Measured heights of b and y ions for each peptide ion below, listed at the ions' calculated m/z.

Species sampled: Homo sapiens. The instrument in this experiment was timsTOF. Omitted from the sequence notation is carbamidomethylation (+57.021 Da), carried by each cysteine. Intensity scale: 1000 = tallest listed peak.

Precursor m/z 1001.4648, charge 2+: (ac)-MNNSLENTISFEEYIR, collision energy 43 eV
{402.144, 649} [b3]|{489.176, 372} [b4]|{580.309, 542} [y4]|{602.260, 638} [b5]|{709.352, 766} [y5]|{731.303, 1000} [b6]|{856.420, 734} [y6]|{943.452, 287} [y7]|
{946.393, 468} [b8]|{1056.536, 585} [y8]|{1400.669, 383} [y11]

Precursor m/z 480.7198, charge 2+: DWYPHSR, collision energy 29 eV
{262.151, 62} [y2]|{302.114, 257} [b2]|{399.210, 253} [y3]|{465.177, 84} [b3]|{496.263, 1000} [y4]|{659.326, 197} [y5]

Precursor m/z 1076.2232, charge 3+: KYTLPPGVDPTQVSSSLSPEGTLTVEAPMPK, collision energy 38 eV
{292.166, 498} [b2]|{393.213, 289} [b3]|{472.259, 373} [y4]|{506.297, 653} [b4]|{543.296, 418} [y5]|{649.343, 556} [b12^2]|{672.339, 271} [y6]|{685.355, 467} [y13^2]|
{698.877, 391} [b13^2]|{728.871, 671} [y14^2]|{742.393, 507} [b14^2]|{771.407, 289} [y7]|{785.413, 182} [y15^2]|{785.909, 493} [b15^2]|{828.929, 307} [y16^2]|{829.425, 725} [b16^2]|
{856.493, 156} [b8]|{872.445, 191} [y17^2]|{872.455, 564} [y8]|{885.967, 511} [b17^2]|{929.483, 1000} [b18^2]|{971.520, 173} [b9]|{985.539, 276} [y9]|{1042.531, 333} [b20^2]|
{1071.042, 249} [b21^2]|{1080.049, 196} [y21^2]|{1086.586, 360} [y10]|{1121.566, 396} [b22^2]|{1128.575, 431} [y22^2]|{1143.608, 293} [y11]|{1169.620, 267} [b11]|{1178.108, 471} [b23^2]|
{1186.089, 382} [y23^2]|{1228.631, 484} [b24^2]|{1272.650, 160} [y12]|{1278.166, 253} [b25^2]|{1297.679, 147} [b12]|{1312.660, 324} [y26^2]|{1342.687, 436} [b26^2]|{1361.186, 258} [y27^2]|
{1369.703, 382} [y13]|{1378.205, 369} [b27^2]|{1396.747, 213} [b13]|{1456.735, 276} [y14]|{1468.252, 569} [y29^2]|{1483.779, 236} [b14]|{1492.252, 409} [b29^2]|{1570.811, 382} [b15]

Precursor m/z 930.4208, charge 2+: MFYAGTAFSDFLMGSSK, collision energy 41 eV
{234.145, 1000} [y2]|{279.116, 387} [b2]|{378.198, 481} [y4]|{442.180, 660} [b3]|{509.239, 688} [y5]|{513.217, 943} [b4]|{622.323, 396} [y6]|{671.286, 264} [b6]|
{742.323, 830} [b7]|{884.418, 406} [y8]|{889.391, 377} [b8]|{971.450, 623} [y9]|{1118.519, 349} [y10]|{1189.556, 764} [y11]|{1290.604, 509} [y12]|{1347.625, 764} [y13]|
{1418.662, 330} [y14]

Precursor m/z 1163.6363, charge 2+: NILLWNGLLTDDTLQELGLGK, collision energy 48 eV
{228.134, 886} [b2]|{341.218, 803} [b3]|{374.240, 599} [y4]|{487.324, 424} [y5]|{616.366, 826} [y6]|{640.382, 614} [b5]|{744.425, 470} [y7]|{754.425, 568} [b6]|
{857.509, 712} [y8]|{924.530, 364} [b8]|{958.557, 326} [y9]|{1037.614, 220} [b9]|{1138.662, 424} [b10]|{1188.611, 841} [y11]|{1289.658, 1000} [y12]|{1402.742, 697} [y13]|
{1515.826, 447} [y14]|{1572.848, 205} [y15]

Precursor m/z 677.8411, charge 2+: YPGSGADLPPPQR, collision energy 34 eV
{400.230, 551} [y3]|{497.283, 574} [y4]|{533.235, 713} [b6]|{594.336, 1000} [y5]|{648.262, 559} [b7]|{707.420, 331} [y6]|{761.346, 809} [b8]|{822.447, 544} [y7]|
{858.399, 243} [b9]|{893.484, 257} [y8]|{950.505, 566} [y9]|{1094.559, 971} [y11]

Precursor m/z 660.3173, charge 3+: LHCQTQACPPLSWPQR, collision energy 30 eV
{400.230, 561} [y3]|{411.181, 615} [b3]|{420.195, 738} [b7^2]|{442.243, 579} [y7^2]|{490.769, 1000} [y8^2]|{500.210, 480} [b8^2]|{539.240, 375} [b4]|{586.310, 281} [y4]|
{597.263, 235} [b10^2]|{640.287, 756} [b5]|{673.342, 389} [y5]|{768.346, 258} [b6]|{786.426, 271} [y6]|{839.383, 258} [b7]|{883.478, 253} [y7]|{980.531, 747} [y8]|
{999.414, 557} [b8]|{1140.562, 154} [y9]|{1211.599, 167} [y10]

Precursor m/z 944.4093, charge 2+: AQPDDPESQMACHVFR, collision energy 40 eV
{718.345, 383} [y5]|{753.305, 669} [b7]|{789.382, 391} [y6]|{1135.514, 1000} [y9]|{1361.609, 322} [y11]

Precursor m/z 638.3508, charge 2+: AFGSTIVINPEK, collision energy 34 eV
{219.113, 1000} [b2]|{363.166, 657} [b4]|{373.208, 759} [y3]|{487.251, 861} [y4]|{577.298, 759} [b6]|{600.335, 883} [y5]|{676.366, 365} [b7]|{699.404, 745} [y6]|
{812.488, 285} [y7]|{913.535, 577} [y8]|{1000.546, 226} [b10]|{1000.567, 321} [y9]|{1057.589, 949} [y10]|{1129.589, 350} [b11]

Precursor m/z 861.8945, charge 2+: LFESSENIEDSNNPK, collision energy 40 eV
{244.166, 681} [y2]|{261.160, 452} [b2]|{358.208, 488} [y3]|{390.202, 639} [b3]|{472.251, 1000} [y4]|{477.234, 428} [b4]|{559.283, 380} [y5]|{564.266, 675} [b5]|
{674.310, 404} [y6]|{693.309, 837} [b6]|{803.353, 843} [y7]|{807.352, 319} [b7]|{916.437, 337} [y8]|{920.436, 542} [b8]|{1030.480, 392} [y9]|{1049.479, 277} [b9]|
{1159.523, 404} [y10]|{1246.555, 530} [y11]|{1333.587, 657} [y12]|{1462.629, 325} [y13]|{1479.623, 271} [b13]

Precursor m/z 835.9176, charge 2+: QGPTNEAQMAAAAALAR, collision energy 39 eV
{359.240, 903} [y3]|{430.277, 433} [y4]|{498.231, 299} [b5]|{501.314, 1000} [y5]|{572.352, 589} [y6]|{627.273, 500} [b6]|{643.389, 478} [y7]|{714.426, 821} [y8]|
{826.369, 552} [b8]|{845.466, 328} [y9]|{973.525, 291} [y10]|{1044.562, 455} [y11]|{1099.484, 187} [b11]|{1173.604, 403} [y12]|{1241.558, 403} [b13]|{1287.647, 560} [y13]

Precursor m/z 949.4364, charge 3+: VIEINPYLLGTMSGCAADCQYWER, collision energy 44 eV
{304.162, 548} [y2]|{342.202, 498} [b3]|{455.286, 594} [b4]|{471.200, 909} [y6^2]|{490.241, 518} [y3]|{564.232, 523} [y8^2]|{569.329, 1000} [b5]|{599.751, 548} [y9^2]|
{653.304, 467} [y4]|{666.382, 305} [b6]|{679.766, 721} [y10^2]|{708.277, 340} [y11^2]|{751.793, 345} [y12^2]|{781.363, 310} [y5]|{817.313, 893} [y13^2]|{829.445, 371} [b7]|
{867.837, 426} [y14^2]|{896.348, 701} [y15^2]|{941.393, 305} [y6]|{942.529, 411} [b8]|{952.890, 401} [y16^2]|{1009.432, 421} [y17^2]|{1055.614, 269} [b9]|{1056.420, 406} [y7]|
{1112.635, 223} [b10]|{1127.458, 426} [y8]|{1139.490, 513} [y19^2]|{1196.511, 467} [y20^2]|{1198.495, 472} [y9]|{1213.683, 335} [b11]|{1317.575, 426} [y22^2]|{1358.525, 426} [y10]|
{1415.547, 350} [y11]|{1431.755, 295} [b13]|{1502.579, 208} [y12]|{1648.807, 320} [b15]

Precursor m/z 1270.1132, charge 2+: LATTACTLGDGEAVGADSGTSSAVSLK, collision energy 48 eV
{347.229, 448} [y3]|{719.339, 1000} [b7]|{792.446, 575} [y8]|{832.423, 478} [b8]|{936.500, 463} [y10]|{1004.472, 343} [b10]|{1122.564, 291} [y12]|{1179.585, 403} [y13]|
{1190.536, 388} [b12]|{1261.573, 485} [b13]|{1278.654, 187} [y14]|{1360.641, 373} [b14]|{1417.663, 403} [b15]

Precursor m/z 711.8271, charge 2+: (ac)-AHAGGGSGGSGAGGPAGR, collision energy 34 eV
{322.151, 569} [b3]|{379.172, 719} [b4]|{436.194, 369} [b5]|{493.215, 675} [b6]|{514.273, 431} [y6]|{580.247, 450} [b7]|{694.290, 225} [b9]|{781.322, 1000} [b10]|
{786.385, 475} [y10]|{843.407, 337} [y11]|{909.381, 325} [b12]|{930.439, 363} [y12]|{966.402, 450} [b13]|{1023.424, 294} [b14]|{1044.482, 325} [y14]|{1101.503, 206} [y15]|
{1172.540, 462} [y16]|{1191.514, 525} [b16]|{1248.535, 538} [b17]